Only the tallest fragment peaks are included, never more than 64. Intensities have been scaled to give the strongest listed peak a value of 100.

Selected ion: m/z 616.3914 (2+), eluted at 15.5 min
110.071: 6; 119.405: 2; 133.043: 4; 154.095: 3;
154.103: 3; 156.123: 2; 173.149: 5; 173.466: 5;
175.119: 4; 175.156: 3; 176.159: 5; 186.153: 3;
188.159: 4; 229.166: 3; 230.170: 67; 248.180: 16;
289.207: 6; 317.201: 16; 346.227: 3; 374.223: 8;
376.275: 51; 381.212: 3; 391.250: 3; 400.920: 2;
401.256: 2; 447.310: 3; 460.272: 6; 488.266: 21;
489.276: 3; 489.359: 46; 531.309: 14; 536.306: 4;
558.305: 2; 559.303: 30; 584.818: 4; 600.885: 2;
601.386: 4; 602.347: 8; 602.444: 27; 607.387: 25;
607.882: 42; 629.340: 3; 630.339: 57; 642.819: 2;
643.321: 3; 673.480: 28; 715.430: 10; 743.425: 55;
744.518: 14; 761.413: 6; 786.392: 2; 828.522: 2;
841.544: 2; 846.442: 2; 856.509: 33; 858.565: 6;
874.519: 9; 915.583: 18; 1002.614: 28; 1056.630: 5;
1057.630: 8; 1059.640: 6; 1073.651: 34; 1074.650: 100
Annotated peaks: tag ion at 230.170; a1 at 289.207; b1 at 317.201; a2 at 346.227; b2 at 374.223; y1 at 376.275; a3 at 460.272; b3 at 488.266; y2 at 489.359; a4 at 531.309; b4 at 559.303; a5 at 602.347; y3 at 602.444; prec-H2O(2+) at 607.387; prec-NH3(2+) at 607.882; b5 at 630.339; y4 at 673.480; a6 at 715.430; b6 at 743.425; y5 at 744.518; b7 at 856.509; y6 at 858.565; y7 at 915.583
Candidate sequences: {"[TMT6plex]-SGNAAILK[TMT6plex]": "99%"}
Chemical formula: C49[13C]8H100N12[15N]2O15
Precursor error: -1.6 ppm
Bond coverage: 7 of 7
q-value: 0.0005
Neutral mass: 1230.768 Da

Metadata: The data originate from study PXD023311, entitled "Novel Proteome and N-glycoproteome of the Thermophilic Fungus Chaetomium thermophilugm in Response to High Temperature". organism=Thermochaetoides thermophila. Digestion protease: trypsin. The spectra come from Q Exactive Plus, and fragmentation was by HCD.